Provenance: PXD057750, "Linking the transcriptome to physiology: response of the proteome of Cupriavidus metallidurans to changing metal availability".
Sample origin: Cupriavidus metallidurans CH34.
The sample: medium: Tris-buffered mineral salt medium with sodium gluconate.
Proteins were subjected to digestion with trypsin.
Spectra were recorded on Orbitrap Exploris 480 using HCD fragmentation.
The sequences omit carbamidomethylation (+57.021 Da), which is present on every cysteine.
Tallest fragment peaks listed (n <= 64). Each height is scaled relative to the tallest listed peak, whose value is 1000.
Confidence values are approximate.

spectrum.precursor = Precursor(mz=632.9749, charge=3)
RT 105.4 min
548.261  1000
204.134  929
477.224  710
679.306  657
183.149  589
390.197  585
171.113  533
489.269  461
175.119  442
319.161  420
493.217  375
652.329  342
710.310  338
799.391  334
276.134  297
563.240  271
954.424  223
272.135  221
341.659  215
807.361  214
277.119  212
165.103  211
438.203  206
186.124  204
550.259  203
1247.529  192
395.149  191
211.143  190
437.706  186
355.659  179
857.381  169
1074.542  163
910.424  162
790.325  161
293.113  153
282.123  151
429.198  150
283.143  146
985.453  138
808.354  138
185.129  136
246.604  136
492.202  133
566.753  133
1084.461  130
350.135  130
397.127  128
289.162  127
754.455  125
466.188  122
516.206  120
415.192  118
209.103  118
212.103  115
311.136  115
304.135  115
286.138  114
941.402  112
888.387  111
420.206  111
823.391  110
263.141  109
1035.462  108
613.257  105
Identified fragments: a2 183.149 | y2-H2O 186.124 | y2 204.134 | b2 211.143 | int(VAD) 286.138 | y3 319.161 | y4 390.197 | int(PCH) 395.149 | int(PCHA) 466.188 | y5 489.269 | int(PPCH) 492.202 | int(CHAF) 516.206 | int(PPCHA) 563.240 | int(PCHAF) 613.257 | y6 652.329 | int(PPCHAF) 710.310 | y7 799.391 | b7 823.391 | y8-NH3 910.424
Top candidate: LPPCHAFFQFYVADGK - firm
Mods: only the fixed ones; Backbone bonds with an ion: 8 of 15; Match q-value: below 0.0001; Source protein: Thymidylate synthase (thyA, Q1LK81); Observed mass: 1895.903 Da; Order not fixed by the main ion series: L1-P2, P3-F7, F8-Q9, G15-K16
Likely co-fragmented peptide: AVSDFEYEFQMAGMNR, 3+, precursor 632.27. Ions: b2 171.113 | y1 175.119 | y2 289.162 | y4 477.224 | y5 548.261 | y7 807.361 | y8 954.424